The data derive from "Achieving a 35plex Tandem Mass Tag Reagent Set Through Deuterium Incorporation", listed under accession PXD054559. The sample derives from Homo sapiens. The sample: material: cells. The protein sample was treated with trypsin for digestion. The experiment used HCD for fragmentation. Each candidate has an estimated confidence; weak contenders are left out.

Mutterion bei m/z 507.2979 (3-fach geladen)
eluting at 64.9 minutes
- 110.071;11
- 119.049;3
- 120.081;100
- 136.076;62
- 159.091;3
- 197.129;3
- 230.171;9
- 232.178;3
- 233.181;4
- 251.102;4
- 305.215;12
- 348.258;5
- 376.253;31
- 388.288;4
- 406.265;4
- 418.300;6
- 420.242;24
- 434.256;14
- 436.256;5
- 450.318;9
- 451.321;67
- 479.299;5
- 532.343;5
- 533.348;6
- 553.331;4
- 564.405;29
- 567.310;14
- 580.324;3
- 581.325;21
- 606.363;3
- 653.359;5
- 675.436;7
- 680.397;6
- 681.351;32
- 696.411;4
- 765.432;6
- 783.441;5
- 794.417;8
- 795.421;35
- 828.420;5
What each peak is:
451.321,y1
564.405,y2
420.242,b1
567.310,b2
681.351,b3
828.420,b4
675.436,y3-17
653.359,a3
120.081,immonium F
305.215,cleaved tag
Peptide call: [TMTpro]-DFNFQLK[TMTpro] [98%]
Share of listed intensity explained: 50%
Cleavages seen: 6 of 6
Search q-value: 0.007
Source protein: Phosphatidylserine decarboxylase proenzyme, mitochondrial (PISD, Q9UG56)
Organism: Homo sapiens
Measured neutral mass: 1518.872 Da